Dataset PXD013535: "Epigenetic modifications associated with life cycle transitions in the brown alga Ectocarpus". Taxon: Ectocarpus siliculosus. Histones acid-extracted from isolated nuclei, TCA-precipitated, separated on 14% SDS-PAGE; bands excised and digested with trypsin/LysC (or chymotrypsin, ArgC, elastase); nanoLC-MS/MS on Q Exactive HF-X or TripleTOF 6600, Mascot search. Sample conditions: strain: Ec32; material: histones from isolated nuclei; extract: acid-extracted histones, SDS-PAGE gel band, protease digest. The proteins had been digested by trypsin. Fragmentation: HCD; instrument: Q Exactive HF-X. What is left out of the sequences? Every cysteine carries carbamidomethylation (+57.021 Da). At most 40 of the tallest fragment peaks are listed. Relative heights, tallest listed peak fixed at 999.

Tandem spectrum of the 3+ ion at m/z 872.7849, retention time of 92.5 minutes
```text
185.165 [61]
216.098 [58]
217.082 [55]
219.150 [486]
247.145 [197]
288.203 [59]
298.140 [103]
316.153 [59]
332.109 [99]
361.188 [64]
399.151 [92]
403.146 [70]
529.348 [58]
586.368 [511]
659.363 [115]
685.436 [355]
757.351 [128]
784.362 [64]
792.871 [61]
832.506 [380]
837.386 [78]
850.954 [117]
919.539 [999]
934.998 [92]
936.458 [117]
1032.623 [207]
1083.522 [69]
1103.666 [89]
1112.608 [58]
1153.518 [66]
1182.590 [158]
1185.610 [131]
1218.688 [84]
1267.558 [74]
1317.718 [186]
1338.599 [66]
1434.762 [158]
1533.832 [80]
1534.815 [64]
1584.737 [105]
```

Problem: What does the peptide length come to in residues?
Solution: The peptide has 23 residues.

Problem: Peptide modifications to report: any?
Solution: Nope.

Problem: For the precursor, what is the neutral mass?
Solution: Neutral mass: 2615.333 Da; formula: (m/z − 1.00728) × 3.

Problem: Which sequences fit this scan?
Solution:
#1 FVNTENQHLVSEDAISFVGQLLR	very high

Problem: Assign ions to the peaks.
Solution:
288.203: y2
529.348: y4
586.368: y5
685.436: y6
832.506: y7
919.539: y8
1032.623: y9
1103.666: y10
1218.688: y11
1434.762: y13
1533.832: y14
1185.610: y21(2+)
247.145: b2
361.188: b3
1083.522: b9
1182.590: b10
757.351: b13(2+)
1584.737: b14
792.871: b14(2+)
784.362: b14-NH3(2+)
219.150: a2
216.098: int(NT)
217.082: int(SE)
298.140: int(VSE-H2O)
316.153: int(VSE)
332.109: int(SED)
403.146: int(SEDA)

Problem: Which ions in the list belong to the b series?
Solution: b2, b3, b9, b10, b13 and b14.

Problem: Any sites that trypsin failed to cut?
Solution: No missed cleavages.